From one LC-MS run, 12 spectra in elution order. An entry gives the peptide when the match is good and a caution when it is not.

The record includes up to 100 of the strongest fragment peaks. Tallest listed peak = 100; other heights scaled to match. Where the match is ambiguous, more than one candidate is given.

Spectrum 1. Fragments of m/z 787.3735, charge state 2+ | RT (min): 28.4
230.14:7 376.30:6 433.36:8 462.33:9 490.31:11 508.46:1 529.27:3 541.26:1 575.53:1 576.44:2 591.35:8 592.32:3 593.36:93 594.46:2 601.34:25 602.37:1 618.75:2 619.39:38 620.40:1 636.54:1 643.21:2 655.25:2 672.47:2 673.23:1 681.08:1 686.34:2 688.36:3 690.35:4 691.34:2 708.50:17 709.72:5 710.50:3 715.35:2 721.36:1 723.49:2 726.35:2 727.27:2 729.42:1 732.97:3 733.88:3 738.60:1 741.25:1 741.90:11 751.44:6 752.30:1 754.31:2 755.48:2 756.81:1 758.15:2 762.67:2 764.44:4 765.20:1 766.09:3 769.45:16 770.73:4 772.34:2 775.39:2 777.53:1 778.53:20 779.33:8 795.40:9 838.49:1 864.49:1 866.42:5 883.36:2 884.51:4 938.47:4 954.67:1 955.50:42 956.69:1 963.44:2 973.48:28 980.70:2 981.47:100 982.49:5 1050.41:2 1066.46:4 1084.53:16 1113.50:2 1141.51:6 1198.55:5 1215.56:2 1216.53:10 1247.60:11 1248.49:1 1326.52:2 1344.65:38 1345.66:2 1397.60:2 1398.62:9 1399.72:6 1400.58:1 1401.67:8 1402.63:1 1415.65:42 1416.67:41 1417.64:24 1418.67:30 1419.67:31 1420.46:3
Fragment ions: 376.30 is y1, 433.36 is y2, 462.33 is a2, 490.31 is b2, 591.35 is a3, 593.36 is y3, 594.46 is y3 isotope, 601.34 is b3-H2O, 602.37 is b3-H2O isotope, 619.39 is b3, 620.40 is b3 isotope, 690.35 is y4-H2O, 708.50 is y4, 751.44 is a4, 778.53 is parent-H2O++, 795.40 is y5, 866.42 is b5, 938.47 is y6-NH3, 955.50 is y6, 956.69 is y6 isotope, 963.44 is b6-H2O, 981.47 is b6, 982.49 is b6 isotope, 1066.46 is y7-H2O, 1084.53 is y7, 1113.50 is a7, 1141.51 is b7, 1198.55 is b8, 1247.60 is y8, 1248.49 is y8 isotope
Ranking:
1) (tmt)-PYEC(cam)SDC(cam)GK(tmt) (very strong, 99%)
Modified residues: a TMT 6/10/11-plex tag on the N-terminus, carbamidomethylation on C4, carbamidomethylation on C7 and a TMT 6/10/11-plex tag on K9
Bonds covered: 8 of 8

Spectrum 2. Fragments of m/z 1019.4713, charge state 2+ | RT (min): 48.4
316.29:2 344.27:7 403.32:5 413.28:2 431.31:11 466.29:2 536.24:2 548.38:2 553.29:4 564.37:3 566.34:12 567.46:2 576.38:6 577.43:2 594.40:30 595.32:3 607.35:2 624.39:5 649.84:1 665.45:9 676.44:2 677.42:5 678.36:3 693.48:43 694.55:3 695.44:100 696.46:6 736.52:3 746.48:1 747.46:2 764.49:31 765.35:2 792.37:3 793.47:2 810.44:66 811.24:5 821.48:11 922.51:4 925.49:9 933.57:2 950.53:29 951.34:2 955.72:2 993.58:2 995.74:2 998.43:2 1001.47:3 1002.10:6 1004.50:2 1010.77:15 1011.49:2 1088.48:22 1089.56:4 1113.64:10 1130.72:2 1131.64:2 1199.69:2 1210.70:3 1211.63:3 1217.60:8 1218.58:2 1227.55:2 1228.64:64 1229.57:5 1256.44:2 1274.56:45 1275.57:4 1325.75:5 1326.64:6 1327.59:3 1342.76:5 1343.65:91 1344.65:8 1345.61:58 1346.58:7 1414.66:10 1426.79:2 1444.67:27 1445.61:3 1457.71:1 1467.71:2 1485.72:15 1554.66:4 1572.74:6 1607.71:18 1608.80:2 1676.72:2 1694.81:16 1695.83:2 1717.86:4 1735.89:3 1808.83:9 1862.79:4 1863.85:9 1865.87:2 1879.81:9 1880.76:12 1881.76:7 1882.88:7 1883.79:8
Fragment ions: 316.29 is a1, 344.27 is b1, 403.32 is a2, 413.28 is b2-H2O, 431.31 is b2, 466.29 is y3, 553.29 is y4, 566.34 is a3, 576.38 is b3-H2O, 594.40 is b3, 595.32 is b3 isotope, 624.39 is y5, 665.45 is a4, 676.44 is b4-NH3, 677.42 is y6-H2O, 693.48 is b4, 694.55 is b4 isotope, 695.44 is y6, 696.46 is y6 isotope, 736.52 is a5, 746.48 is b5-H2O, 747.46 is b5-NH3, 764.49 is b5, 765.35 is b5 isotope, 792.37 is y7-H2O, 810.44 is y7, 821.48 is b6, 922.51 is a7, 925.49 is y8, 933.57 is b7-NH3, 950.53 is b7, 951.34 is b7 isotope, 1010.77 is parent-H2O++, 1088.48 is y9, 1089.56 is y9 isotope, 1113.64 is b8, 1210.70 is b9-H2O, 1211.63 is b9-NH3, 1217.60 is y10, 1218.58 is y10 isotope, 1228.64 is b9, 1229.57 is b9 isotope, 1274.56 is y11, 1275.57 is y11 isotope, 1325.75 is b10-H2O, 1326.64 is b10-NH3, 1343.65 is b10, 1344.65 is b10 isotope, 1345.61 is y12, 1346.58 is y12 isotope, 1414.66 is b11, 1444.67 is y13, 1445.61 is y13 isotope, 1467.71 is b12-H2O, 1485.72 is b12, 1554.66 is b13-H2O, 1572.74 is b13, 1607.71 is y14, 1608.80 is y14 isotope, 1676.72 is y15-H2O, 1694.81 is y15, 1695.83 is y15 isotope, 1717.86 is b14-H2O, 1735.89 is b14, 1863.85 is b15
Ranking:
1) (tmt)-NSYVAGQ(deam)YDDAASYQR (very strong, 99%)
Modified residues: a TMT 6/10/11-plex tag on the N-terminus and deamidation on Q7
Bonds covered: 15 of 15

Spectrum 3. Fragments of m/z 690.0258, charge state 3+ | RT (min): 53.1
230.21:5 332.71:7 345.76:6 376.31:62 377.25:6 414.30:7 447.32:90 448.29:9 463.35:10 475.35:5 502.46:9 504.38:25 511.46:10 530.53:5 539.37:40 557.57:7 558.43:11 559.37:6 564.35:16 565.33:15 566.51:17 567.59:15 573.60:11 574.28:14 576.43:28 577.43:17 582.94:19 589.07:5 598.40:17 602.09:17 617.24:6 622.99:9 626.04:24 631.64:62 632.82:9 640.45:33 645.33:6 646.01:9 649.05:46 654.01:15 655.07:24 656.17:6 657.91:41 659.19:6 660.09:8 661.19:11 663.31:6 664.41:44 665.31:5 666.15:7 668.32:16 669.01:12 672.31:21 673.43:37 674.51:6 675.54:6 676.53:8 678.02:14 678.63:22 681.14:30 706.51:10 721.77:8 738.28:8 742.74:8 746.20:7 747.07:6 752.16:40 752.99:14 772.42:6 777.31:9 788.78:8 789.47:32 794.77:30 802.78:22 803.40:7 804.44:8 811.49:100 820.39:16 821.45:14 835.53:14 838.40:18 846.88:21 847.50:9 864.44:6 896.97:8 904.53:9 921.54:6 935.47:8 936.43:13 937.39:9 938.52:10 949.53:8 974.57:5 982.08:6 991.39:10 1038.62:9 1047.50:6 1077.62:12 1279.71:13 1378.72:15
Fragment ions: 345.76 is y4++, 376.31 is y1, 377.25 is y1 isotope, 414.30 is b2, 447.32 is y2, 448.29 is y2 isotope, 539.37 is b7++, 558.43 is y3-H2O, 576.43 is y3, 582.94 is b8++, 617.24 is y9++, 631.64 is b9-H2O++, 640.45 is b9++, 672.31 is y4-H2O, 706.51 is b4, 772.42 is y5-NH3, 789.47 is y5, 811.49 is b12++, 835.53 is b5, 846.88 is b13++, 904.53 is y6, 921.54 is a6, 949.53 is b6, 974.57 is y7-NH3, 991.39 is y7, 1077.62 is b7, 1279.71 is b9, 1378.72 is b10
Ranking:
1) (tmt)-ALYEQ(deam)NQSDVNEAK(tmt) (strong, 95%)
Modified residues: a TMT 6/10/11-plex tag on the N-terminus, deamidation on Q5 and a TMT 6/10/11-plex tag on K14
Bonds covered: 11 of 13

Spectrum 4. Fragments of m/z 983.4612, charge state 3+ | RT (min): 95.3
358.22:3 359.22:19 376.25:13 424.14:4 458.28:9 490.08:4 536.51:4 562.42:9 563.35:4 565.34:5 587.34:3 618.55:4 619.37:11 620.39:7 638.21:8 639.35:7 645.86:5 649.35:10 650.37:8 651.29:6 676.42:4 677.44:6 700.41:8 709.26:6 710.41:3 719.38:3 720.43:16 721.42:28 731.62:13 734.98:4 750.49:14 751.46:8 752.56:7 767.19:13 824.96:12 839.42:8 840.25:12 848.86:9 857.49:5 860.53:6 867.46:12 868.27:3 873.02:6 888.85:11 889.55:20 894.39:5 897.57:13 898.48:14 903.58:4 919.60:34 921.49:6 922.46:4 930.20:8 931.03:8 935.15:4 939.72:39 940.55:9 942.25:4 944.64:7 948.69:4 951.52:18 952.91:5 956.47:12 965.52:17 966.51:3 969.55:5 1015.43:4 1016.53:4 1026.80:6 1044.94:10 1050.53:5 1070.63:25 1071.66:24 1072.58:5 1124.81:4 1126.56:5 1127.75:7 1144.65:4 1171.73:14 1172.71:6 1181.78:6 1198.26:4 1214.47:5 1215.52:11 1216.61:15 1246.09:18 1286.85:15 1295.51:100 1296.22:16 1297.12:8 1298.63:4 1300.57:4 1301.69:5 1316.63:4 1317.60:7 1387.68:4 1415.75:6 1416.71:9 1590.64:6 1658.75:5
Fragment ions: 359.22 is y3, 458.28 is y4, 587.34 is y5, 700.41 is y6, 824.96 is b13++, 860.53 is y7, 889.55 is b14++, 903.58 is y16++, 939.72 is b15++, 944.64 is b6, 956.47 is y8-NH3, 1015.43 is b7, 1044.94 is b17++, 1070.63 is y9, 1126.56 is b8-NH3, 1171.73 is y10, 1172.71 is y10 isotope, 1181.78 is b19++, 1246.09 is b20++, 1286.85 is b21-H2O++, 1295.51 is b21++, 1300.57 is y11, 1387.68 is b23++, 1415.75 is y12, 1658.75 is y15
Ranking:
1) (tmt)-AHDYEVAQM(ox)GN(deam)ADETPIC(cam)LEVPSR (strong, 85%)
Modified residues: a TMT 6/10/11-plex tag on the N-terminus, oxidation on M9, deamidation on N11 and carbamidomethylation on C18
Bonds covered: 14 of 23

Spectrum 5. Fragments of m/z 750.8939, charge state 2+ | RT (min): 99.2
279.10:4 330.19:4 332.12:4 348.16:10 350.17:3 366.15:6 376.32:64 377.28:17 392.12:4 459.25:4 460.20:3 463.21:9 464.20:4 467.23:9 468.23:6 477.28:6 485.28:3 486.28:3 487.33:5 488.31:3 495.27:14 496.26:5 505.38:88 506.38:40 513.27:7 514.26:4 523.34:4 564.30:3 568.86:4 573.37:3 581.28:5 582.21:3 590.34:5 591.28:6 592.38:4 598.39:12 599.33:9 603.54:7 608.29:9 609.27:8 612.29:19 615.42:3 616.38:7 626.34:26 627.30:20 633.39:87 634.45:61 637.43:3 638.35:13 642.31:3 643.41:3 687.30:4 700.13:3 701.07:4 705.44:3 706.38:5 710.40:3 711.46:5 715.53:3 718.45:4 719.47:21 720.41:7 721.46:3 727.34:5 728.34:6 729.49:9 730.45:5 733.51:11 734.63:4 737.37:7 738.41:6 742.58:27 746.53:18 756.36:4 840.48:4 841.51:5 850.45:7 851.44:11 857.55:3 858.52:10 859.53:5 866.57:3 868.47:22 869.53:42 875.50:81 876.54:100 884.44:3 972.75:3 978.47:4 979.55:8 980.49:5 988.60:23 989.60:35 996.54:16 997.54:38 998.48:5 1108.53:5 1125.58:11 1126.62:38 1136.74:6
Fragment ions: 279.10 is b2, 348.16 is b3-H2O, 366.15 is b3, 376.32 is y1, 377.28 is y1 isotope, 485.28 is a4, 487.33 is y2-H2O, 495.27 is b4-H2O, 505.38 is y2, 506.38 is y2 isotope, 513.27 is b4, 608.29 is b5-H2O, 615.42 is y3-H2O, 616.38 is y3-NH3, 626.34 is b5, 633.39 is y3, 729.49 is y4-NH3, 730.45 is y4-NH3 isotope, 737.37 is b6-H2O, 746.53 is y4, 840.48 is a7, 850.45 is b7-H2O, 857.55 is y5-H2O, 858.52 is y5-NH3, 859.53 is y5-NH3 isotope, 868.47 is b7, 875.50 is y5, 978.47 is b8-H2O, 979.55 is b8-NH3, 980.49 is b8-NH3 isotope, 988.60 is y6, 996.54 is b8, 1108.53 is b9-NH3, 1125.58 is b9
Ranking:
1) YDSFIELQEK(tmt) (very strong, 99%)
Modified residues: a TMT 6/10/11-plex tag on K10
Bonds covered: 8 of 9

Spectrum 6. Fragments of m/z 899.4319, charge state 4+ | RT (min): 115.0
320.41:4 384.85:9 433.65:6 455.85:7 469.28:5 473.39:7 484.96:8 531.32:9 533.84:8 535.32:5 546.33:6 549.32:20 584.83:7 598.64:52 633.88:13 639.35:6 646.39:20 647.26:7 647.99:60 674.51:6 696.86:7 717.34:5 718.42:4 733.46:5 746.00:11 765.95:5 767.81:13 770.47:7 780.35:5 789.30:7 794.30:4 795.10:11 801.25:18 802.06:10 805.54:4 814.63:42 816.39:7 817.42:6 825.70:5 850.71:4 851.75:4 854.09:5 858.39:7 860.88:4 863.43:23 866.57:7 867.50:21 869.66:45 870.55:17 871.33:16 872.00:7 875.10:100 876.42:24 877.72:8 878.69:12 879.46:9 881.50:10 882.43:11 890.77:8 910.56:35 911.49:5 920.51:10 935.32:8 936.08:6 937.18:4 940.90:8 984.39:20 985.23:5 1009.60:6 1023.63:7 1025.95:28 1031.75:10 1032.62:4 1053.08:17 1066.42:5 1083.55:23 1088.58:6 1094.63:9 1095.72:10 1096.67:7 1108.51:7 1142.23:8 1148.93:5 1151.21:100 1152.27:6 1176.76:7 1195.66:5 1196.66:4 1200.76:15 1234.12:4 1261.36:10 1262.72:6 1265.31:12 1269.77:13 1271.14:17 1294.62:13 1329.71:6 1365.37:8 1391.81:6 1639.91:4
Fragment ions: 320.41 is b4-H3PO4++, 384.85 is b5-H3PO4++, 455.85 is y5++, 469.28 is b6++, 484.96 is b7-H3PO4++, 533.84 is b7++, 549.32 is b8-H3PO4++, 598.64 is b8++ or b9-H3PO4++, 639.35 is b4-H3PO4, 647.99 is b9++, 746.00 is b11++, 765.95 is y11++, 767.81 is y18+++, 866.57 is b5, 869.66 is y13-H2O++, 875.10 is parent-H3PO4++++, 878.69 is y13++, 910.56 is y5, 911.49 is y5 isotope, 920.51 is b14++ or b6-NH3, 935.32 is b15-H3PO4++, 984.39 is b15++ or b16-H3PO4++, 1023.63 is y6, 1053.08 is y16++, 1066.42 is b7, 1151.21 is y18++, 1195.66 is b8, 1200.76 is y19++, 1265.31 is y20++, 1294.62 is b9, 1329.71 is y21++, 1365.37 is y22++, 1639.91 is y26++
Ranking:
1) (tmt)-SRPS(ph)EAEEVPVSFDQPPEGSHLPC(cam)YNK(tmt) (weak, 60%)
2) (tmt)-S(ph)RPSEAEEVPVSFDQPPEGSHLPC(cam)YNK(tmt) (very weak, 35%)

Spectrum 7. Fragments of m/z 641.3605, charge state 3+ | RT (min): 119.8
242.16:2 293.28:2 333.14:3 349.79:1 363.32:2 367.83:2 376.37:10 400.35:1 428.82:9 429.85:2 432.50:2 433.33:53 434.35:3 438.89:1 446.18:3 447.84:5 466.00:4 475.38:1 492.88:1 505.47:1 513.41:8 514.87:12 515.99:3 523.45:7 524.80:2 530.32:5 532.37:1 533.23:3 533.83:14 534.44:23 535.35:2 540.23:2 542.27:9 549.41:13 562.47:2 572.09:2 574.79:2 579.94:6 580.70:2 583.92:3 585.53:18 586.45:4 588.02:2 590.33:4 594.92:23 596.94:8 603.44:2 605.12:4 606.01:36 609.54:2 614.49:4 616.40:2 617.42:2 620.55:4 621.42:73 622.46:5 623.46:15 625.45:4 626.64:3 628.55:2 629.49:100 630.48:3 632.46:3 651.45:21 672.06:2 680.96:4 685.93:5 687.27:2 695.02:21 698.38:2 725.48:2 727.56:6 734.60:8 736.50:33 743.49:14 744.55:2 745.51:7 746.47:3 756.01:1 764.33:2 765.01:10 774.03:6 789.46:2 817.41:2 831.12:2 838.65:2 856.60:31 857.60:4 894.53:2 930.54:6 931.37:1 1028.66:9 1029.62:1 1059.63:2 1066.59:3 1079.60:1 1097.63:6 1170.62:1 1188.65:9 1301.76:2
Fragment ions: 367.83 is y5++, 376.37 is y1, 428.82 is b6++, 433.33 is y2, 434.35 is y2 isotope, 447.84 is y6++, 513.41 is b3, 514.87 is b8++, 533.83 is y8++, 534.44 is y3, 535.35 is y3 isotope, 590.33 is y9++, 594.92 is b9++, 603.44 is y4-H2O, 614.49 is b4, 621.42 is y4, 622.46 is y4 isotope, 651.45 is b10++, 685.93 is b11-H2O++, 695.02 is b11++, 734.60 is y5, 736.50 is b12-H2O++, 743.49 is b5, 744.55 is b5 isotope, 745.51 is b12++, 765.01 is b13-H2O++, 774.03 is b13++, 838.65 is b6-H2O, 856.60 is b6, 857.60 is b6 isotope, 894.53 is y6, 1028.66 is b8, 1029.62 is b8 isotope, 1066.59 is y8, 1188.65 is b9, 1301.76 is b10
Ranking:
1) (tmt)-GIITEIN(deam)GC(cam)ISTGK(tmt) (strong, 95%)
Modified residues: a TMT 6/10/11-plex tag on the N-terminus, deamidation on N7, carbamidomethylation on C9 and a TMT 6/10/11-plex tag on K14
Bonds covered: 10 of 13

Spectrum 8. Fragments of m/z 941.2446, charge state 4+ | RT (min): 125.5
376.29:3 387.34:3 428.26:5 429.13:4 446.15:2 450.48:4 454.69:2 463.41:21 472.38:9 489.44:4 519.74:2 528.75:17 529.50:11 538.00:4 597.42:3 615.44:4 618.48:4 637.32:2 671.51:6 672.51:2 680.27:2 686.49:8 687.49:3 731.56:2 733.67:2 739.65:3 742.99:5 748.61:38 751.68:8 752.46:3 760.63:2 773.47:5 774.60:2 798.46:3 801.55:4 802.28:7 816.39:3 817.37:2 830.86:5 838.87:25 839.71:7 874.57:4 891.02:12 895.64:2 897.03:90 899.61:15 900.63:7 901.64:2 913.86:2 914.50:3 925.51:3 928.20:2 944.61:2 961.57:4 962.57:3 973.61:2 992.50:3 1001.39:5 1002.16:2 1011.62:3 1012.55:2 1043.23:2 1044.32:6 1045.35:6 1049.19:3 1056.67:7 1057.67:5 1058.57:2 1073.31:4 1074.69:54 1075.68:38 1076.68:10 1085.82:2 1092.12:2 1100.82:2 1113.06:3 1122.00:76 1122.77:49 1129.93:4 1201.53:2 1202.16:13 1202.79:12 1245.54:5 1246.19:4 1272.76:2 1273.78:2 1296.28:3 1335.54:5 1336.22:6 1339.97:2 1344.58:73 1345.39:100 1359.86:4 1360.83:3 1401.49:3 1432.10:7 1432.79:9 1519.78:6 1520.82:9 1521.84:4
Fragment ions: 376.29 is y1, 472.38 is y2-NH3, 489.44 is y2, 597.42 is b4-H2O, 615.44 is b4, 618.48 is y3, 686.49 is b5, 687.49 is b5 isotope, 731.56 is y4, 748.61 is y19+++, 773.47 is b6, 774.60 is b6 isotope, 838.87 is y13++, 874.57 is b7, 891.02 is y23-H2O+++, 897.03 is y23+++, 899.61 is y6, 900.63 is y6 isotope, 944.61 is b8-NH3, 961.57 is b8, 962.57 is b8 isotope, 1011.62 is y7-NH3, 1012.55 is y7-NH3 isotope, 1056.67 is b9-H2O, 1074.69 is b9, 1075.68 is b9 isotope, 1085.82 is y8, 1092.12 is b20++, 1122.00 is y19++, 1202.16 is y20++ or b22-H2O++, 1272.76 is b11, 1273.78 is b11 isotope, 1296.28 is y22++, 1344.58 is y23++, 1359.86 is b12, 1360.83 is b12 isotope, 1401.49 is y24++, 1519.78 is b13
Ranking:
1) (tmt)-ALNSASTSLPTSC(cam)PGSEPVPTHQQGQ(deam)PALELK(tmt) (weak, 55%)
2) (tmt)-ALNSASTSLPTSC(cam)PGSEPVPTHQQ(deam)GQPALELK(tmt) (very weak, 20%)
3) (tmt)-ALNSASTSLPTSC(cam)PGSEPVPTHQ(deam)QGQPALELK(tmt) (very weak, 20%)

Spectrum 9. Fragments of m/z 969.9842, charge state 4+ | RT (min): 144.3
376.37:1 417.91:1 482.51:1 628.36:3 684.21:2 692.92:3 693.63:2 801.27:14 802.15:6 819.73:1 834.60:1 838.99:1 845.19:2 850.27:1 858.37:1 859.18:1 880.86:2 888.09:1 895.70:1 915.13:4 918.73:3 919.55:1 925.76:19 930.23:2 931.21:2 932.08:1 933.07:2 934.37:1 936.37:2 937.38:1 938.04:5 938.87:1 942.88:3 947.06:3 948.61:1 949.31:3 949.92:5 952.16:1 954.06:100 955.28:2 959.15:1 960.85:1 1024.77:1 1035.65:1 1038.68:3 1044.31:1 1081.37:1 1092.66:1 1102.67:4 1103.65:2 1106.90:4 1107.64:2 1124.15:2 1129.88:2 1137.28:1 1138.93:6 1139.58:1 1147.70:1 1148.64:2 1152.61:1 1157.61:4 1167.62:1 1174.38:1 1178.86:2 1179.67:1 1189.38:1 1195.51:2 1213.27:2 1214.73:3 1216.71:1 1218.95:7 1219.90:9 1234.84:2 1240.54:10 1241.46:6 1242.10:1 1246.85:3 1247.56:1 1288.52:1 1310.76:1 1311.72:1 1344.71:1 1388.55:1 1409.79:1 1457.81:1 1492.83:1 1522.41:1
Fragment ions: 628.36 is y6++, 692.92 is y7++, 801.27 is y9++, 915.13 is y11++, 925.76 is y18+++, 1102.67 is b7, 1103.65 is b7 isotope, 1246.85 is b18++
Ranking:
1) (tmt)-LM(ox)QQLQDLEEC(cam)REELDTDEYEETK(tmt)K(tmt) with an M+1 precursor (weak, 55%)
2) (tmt)-LM(ox)QQLQ(deam)DLEEC(cam)REELDTDEYEETK(tmt)K(tmt) (very weak, 15%)
3) (tmt)-LM(ox)Q(deam)QLQDLEEC(cam)REELDTDEYEETK(tmt)K(tmt) (very weak, 5%)
4) (tmt)-LM(ox)QQ(deam)LQDLEEC(cam)REELDTDEYEETK(tmt)K(tmt) (very weak, 5%)

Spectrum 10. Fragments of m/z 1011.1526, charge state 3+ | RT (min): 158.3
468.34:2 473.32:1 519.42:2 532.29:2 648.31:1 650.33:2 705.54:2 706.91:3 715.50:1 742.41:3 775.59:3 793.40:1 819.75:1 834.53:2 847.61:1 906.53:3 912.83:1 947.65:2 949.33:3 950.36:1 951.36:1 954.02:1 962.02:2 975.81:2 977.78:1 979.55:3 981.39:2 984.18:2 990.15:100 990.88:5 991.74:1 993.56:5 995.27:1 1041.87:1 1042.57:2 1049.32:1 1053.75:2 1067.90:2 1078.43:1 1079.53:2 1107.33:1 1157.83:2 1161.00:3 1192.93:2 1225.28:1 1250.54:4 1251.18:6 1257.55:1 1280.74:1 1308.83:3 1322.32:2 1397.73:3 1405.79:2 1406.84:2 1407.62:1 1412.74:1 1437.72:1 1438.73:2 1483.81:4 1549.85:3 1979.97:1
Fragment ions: 519.42 is b2, 949.33 is b6, 950.36 is b6 isotope, 993.56 is y8-H2O, 1250.54 is b20++
Ranking:
1) (tmt)-C(cam)EEGEDEEEAMVVAVIPRPEPM(ox)LR with an M+1 precursor (weak, 55%)
2) (tmt)-C(cam)EEGEDEEEAM(ox)VVAVIPRPEPMLR with an M+1 precursor (very weak, 30%)

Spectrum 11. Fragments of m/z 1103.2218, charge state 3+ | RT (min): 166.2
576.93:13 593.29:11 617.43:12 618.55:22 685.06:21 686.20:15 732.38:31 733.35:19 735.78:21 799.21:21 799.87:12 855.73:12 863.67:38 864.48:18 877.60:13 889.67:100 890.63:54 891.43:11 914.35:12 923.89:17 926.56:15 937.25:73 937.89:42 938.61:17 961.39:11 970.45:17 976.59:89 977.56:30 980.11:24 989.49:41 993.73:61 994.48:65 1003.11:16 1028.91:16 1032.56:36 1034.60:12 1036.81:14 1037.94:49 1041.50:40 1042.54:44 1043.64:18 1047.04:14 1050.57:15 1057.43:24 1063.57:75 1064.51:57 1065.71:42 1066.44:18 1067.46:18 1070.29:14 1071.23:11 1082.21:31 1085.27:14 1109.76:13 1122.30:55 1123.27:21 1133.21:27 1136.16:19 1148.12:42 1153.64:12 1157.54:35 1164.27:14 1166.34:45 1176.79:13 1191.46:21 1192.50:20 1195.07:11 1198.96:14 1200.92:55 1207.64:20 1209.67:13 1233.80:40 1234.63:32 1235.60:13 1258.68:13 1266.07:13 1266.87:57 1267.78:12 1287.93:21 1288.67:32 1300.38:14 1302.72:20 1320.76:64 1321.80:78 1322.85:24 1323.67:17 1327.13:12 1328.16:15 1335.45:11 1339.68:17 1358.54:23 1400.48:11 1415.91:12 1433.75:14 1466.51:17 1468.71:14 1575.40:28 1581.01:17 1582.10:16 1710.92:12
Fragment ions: 617.43 is b3 or y10++, 732.38 is b4, 733.35 is b4 isotope, 799.21 is b13++, 855.73 is y14++, 863.67 is b14++, 889.67 is y6, 890.63 is y6 isotope, 926.56 is b6, 937.25 is b15++, 976.59 is y7, 977.56 is y7 isotope, 993.73 is b16++, 1041.50 is b7, 1063.57 is y8, 1064.51 is y8 isotope, 1122.30 is b19++, 1133.21 is y20++, 1176.79 is y9, 1233.80 is y10, 1234.63 is y10 isotope, 1287.93 is y23++, 1302.72 is y11-H2O, 1320.76 is y11, 1433.75 is y12, 1468.71 is b12, 1581.01 is y13, 1582.10 is y13 isotope
Ranking:
1) (tmt)-MQQN(deam)GHDPSSGVQEFISGISSPSLSEK(tmt) with an M+2 precursor (moderate, 80%)

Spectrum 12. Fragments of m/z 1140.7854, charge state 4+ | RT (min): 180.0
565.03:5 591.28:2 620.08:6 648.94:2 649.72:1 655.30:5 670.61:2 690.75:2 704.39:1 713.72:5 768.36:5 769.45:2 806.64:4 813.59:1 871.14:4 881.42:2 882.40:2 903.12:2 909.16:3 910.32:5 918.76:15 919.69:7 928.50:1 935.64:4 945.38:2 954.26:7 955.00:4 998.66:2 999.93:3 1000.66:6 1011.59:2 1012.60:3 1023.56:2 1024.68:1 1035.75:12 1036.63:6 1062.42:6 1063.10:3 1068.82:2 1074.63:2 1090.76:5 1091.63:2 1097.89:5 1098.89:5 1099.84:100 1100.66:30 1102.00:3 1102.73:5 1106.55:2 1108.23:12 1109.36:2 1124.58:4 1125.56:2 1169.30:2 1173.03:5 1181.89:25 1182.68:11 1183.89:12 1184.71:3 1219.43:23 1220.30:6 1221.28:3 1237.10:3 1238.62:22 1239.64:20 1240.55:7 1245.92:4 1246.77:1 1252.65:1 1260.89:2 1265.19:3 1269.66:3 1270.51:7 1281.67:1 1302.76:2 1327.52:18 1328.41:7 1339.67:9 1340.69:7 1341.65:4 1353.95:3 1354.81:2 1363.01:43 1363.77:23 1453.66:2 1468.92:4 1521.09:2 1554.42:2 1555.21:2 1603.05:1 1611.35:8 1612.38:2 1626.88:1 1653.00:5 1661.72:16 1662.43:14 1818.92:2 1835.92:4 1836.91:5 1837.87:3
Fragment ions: 565.03 is b6++, 655.30 is y5, 768.36 is y6, 769.45 is y6 isotope, 806.64 is b11++, 935.64 is b13++, 1012.60 is y8, 1035.75 is b15++, 1062.42 is y19++, 1099.84 is b16++, 1181.89 is y22++, 1183.89 is b18++, 1219.43 is b19++, 1238.62 is y10, 1239.64 is y10 isotope, 1269.66 is b20++, 1327.52 is b21++, 1339.67 is y11, 1340.69 is y11 isotope, 1363.01 is b22++, 1468.92 is b24++, 1611.35 is b27++, 1661.72 is b28++
Ranking:
1) (tmt)-K(tmt)EPDAEPAEGEEEEAQPAATDAPN(deam)GDLTPEMILSMM(ox)DR (very weak, 35%)
2) (tmt)-K(tmt)EPDAEPAEGEEEEAQPAATDAPN(deam)GDLTPEMILSM(ox)MDR (very weak, 35%)
3) (tmt)-K(tmt)EPDAEPAEGEEEEAQPAATDAPNGDLTPEMILSM(ox)MDR with an M+1 precursor (very weak, 5%)

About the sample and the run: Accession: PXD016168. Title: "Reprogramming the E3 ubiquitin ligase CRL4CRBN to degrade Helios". The sample under study is from Homo sapiens. The sample: run type: fraction series; strain: Jurkat; material: cells; health: T-cell acute lymphoblastic leukemia cell line; time: 4 hours; tmt channels: vehicle (DMSO) x3, ALV1 1 µM, ALV2 1 µM; fraction: 24. Protein cleavage by trypsin. Measured on Orbitrap Fusion Lumos (CID). Fragment m/z values are accurate only to about 0.5.